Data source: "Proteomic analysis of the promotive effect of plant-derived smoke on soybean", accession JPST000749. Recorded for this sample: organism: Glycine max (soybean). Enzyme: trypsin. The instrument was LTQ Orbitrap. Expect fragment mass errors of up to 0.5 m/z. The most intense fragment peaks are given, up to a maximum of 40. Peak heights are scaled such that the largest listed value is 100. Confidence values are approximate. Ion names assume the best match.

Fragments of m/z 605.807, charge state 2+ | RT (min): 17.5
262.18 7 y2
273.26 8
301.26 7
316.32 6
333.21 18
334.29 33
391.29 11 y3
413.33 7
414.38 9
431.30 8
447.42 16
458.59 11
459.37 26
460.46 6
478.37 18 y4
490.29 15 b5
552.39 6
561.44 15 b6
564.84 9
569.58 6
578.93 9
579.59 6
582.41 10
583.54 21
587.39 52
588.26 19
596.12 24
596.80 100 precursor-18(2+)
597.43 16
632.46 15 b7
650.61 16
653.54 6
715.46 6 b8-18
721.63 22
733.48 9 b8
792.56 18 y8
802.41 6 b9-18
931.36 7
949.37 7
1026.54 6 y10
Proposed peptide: LAAYAAATSESR - 0.99
Calculated mass: 1209.5990 Da; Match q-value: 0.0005; Precursor neutral mass: 1209.599 Da